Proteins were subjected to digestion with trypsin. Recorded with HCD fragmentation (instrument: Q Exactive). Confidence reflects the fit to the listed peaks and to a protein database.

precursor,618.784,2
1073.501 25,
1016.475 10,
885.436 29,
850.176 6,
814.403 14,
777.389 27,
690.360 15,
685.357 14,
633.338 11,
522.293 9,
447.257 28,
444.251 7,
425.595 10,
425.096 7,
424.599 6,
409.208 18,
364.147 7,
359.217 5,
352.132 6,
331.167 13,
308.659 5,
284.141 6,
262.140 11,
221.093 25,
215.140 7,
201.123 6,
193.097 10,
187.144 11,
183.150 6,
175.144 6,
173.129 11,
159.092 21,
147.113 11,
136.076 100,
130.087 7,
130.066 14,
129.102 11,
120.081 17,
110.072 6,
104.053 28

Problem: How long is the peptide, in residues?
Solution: Peptide length = 10 residues.

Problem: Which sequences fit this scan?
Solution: YGMAEYLFDK
Estimated confidence: firm, 99%
Competing matches: none

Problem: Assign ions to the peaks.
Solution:
ion	m/z
imm. M	104.053
imm. F	120.081
y1-H2O+	129.102
y1-NH3+	130.087
imm. Y	136.076
y1+	147.113
a2+	193.097
b2+	221.093
y2+	262.140
b3+	352.132
y3+	409.208
y4+	522.293
y5+	685.357
y6+	814.403
y7+	885.436
y8+	1016.475
y9+	1073.501

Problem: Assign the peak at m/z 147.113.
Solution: The annotation at m/z 147.113 is y1+, which stands for the last residue (K), charge 1+.